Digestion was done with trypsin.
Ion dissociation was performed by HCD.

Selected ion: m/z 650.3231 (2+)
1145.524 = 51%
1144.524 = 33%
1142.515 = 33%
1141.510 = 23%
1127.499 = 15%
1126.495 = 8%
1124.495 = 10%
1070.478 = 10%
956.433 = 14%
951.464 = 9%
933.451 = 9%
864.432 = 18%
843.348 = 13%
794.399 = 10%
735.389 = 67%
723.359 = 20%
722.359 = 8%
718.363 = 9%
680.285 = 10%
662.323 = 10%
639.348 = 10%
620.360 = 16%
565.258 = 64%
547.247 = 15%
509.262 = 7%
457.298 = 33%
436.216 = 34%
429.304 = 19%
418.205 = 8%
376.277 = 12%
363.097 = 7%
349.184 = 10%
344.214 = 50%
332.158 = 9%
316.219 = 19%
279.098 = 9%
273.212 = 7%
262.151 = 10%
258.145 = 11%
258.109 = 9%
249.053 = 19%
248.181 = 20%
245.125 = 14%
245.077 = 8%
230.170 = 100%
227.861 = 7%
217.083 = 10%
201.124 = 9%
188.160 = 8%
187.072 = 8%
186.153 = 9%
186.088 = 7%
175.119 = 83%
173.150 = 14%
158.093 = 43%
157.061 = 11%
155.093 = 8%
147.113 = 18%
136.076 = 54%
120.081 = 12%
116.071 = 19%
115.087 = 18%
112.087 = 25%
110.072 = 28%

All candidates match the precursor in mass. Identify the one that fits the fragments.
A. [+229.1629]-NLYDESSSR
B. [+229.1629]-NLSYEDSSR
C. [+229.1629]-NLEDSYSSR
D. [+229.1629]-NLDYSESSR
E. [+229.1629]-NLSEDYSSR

Candidate A. Matching the b and y ions to the spectrum gives 14 for A, 8 for B, 8 for C, 10 for D and 8 for E.

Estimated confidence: 0.99
Fragment assignments:
175.119,y_1
262.151,y_2
349.184,y_3
436.216,y_4
565.258,y_5
680.285,y_6
843.348,y_7
956.433,y_8
344.214,b_1
457.298,b_2
620.360,b_3
735.389,b_4
864.432,b_5
951.464,b_6
158.093,y_1-17
245.125,y_2-17
332.158,y_3-17
418.205,y_4-18
547.247,y_5-18
718.363,b_4-17
933.451,b_6-18
316.219,a_1
429.304,a_2
217.083,int(ES)
245.077,int(DE)
279.098,int(YD)
112.087,Imm-R-17
136.076,Imm-Y
230.170,tag ion